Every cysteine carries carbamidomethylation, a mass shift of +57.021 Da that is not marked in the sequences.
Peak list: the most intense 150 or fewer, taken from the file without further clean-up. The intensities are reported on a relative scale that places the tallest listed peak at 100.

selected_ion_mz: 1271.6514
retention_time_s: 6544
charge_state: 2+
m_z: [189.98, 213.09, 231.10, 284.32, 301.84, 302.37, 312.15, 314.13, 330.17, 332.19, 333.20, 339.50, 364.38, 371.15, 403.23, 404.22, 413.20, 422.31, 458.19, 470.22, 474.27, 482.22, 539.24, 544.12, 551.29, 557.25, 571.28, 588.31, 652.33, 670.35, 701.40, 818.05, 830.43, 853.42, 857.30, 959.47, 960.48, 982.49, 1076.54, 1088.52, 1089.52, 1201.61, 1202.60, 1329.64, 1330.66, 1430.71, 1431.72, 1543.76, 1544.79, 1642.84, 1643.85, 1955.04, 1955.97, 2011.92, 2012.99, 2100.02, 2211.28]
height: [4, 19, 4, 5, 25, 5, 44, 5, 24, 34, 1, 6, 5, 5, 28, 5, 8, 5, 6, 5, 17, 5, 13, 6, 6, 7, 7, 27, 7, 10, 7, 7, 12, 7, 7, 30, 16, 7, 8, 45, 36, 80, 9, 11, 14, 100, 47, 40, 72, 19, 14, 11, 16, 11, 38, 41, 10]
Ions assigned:
- b2-H2O, 213.09
- b2, 231.10
- b3-H2O, 312.15
- internal PTD, 314.13
- b3, 330.17
- y3, 332.19
- y3 isotope, 333.20
- internal GPTD, 371.15
- y4, 403.23
- internal PTDV, 413.20
- y5, 474.27
- y6-NH3, 571.28
- y6, 588.31
- y7, 701.40
- y8, 830.43
- y9, 959.47
- y10, 1088.52
- y10 isotope, 1089.52
- y11, 1201.61
- y11 isotope, 1202.60
- y12, 1329.64
- y13, 1430.71
- y13 isotope, 1431.72
- y15, 1642.84
- y15 isotope, 1643.85
- y18, 1955.97
- y19, 2012.99
- y20, 2100.02
Rank 1: ETVLSGPTDVITQLEEELNAAGQK (confidence 99%)
Calculated monoisotopic mass: 2541.2810 Da
Bonds covered: 17 of 23
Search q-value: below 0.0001
Measured neutral mass: 2541.288 Da
Stretches of unproven order: E1-T2, P7-D9, V10-I11, G22-K24

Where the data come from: organism=Sordaria macrospora. Conditions of this sample: strain: R19027 (wild type); genotype: wild type; genome: PRJNA391581; material: mycelium; time: 7 days; medium: BMM liquid medium; method: trypsin digestion, pH 8. Proteins were digested with trypsin.